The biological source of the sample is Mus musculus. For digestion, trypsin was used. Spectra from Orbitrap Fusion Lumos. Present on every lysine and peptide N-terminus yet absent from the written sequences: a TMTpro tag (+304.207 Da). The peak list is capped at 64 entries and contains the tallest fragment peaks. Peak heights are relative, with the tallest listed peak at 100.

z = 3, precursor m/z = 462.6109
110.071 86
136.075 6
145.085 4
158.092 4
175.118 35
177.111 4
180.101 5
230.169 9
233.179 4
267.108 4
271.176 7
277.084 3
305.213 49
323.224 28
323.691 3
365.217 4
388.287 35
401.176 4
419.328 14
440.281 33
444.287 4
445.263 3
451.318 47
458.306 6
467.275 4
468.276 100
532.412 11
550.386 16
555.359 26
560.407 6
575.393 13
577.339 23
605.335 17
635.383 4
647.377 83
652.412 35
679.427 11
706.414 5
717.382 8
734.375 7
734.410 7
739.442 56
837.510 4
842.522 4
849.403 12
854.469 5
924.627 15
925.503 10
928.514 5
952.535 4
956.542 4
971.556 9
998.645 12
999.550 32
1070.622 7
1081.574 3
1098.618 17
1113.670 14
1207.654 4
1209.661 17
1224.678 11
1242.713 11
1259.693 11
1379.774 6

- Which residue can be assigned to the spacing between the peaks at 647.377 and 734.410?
  The spacing comes out at 87.033. That corresponds to serine (S), residue mass 87.032.

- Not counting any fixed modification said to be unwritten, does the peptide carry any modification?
  Modifications to report: none.

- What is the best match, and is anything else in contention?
  RADSPPAVIR
Confidence: secure, 99%

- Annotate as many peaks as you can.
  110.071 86 ?
136.075 6 ?
145.085 4 ?
158.092 4 y1-17
175.118 35 y1
177.111 4 ?
180.101 5 ?
230.169 9 ?
233.179 4 ?
267.108 4 ?
271.176 7 y2-17
277.084 3 ?
305.213 49 whole tag
323.224 28 ?
323.691 3 ?
365.217 4 int PPAV
388.287 35 ?
401.176 4 ?
419.328 14 ?
440.281 33 ?
444.287 4 ?
445.263 3 ?
451.318 47 ?
458.306 6 y4
467.275 4 ?
468.276 100 ?
532.412 11 ?
550.386 16 ?
555.359 26 y5
560.407 6 ?
575.393 13 ?
577.339 23 ?
605.335 17 ?
635.383 4 y6-17
647.377 83 b3
652.412 35 y6
679.427 11 ?
706.414 5 a4
717.382 8 b4-17
734.375 7 ?
734.410 7 b4
739.442 56 y7
837.510 4 ?
842.522 4 ?
849.403 12 ?
854.469 5 y8
924.627 15 ?
925.503 10 y9
928.514 5 b6
952.535 4 ?
956.542 4 ?
971.556 9 a7
998.645 12 ?
999.550 32 b7
1070.622 7 a8
1081.574 3 ?
1098.618 17 b8
1113.670 14 ?
1207.654 4 ?
1209.661 17 ?
1224.678 11 ?
1242.713 11 ?
1259.693 11 ?
1379.774 6 ?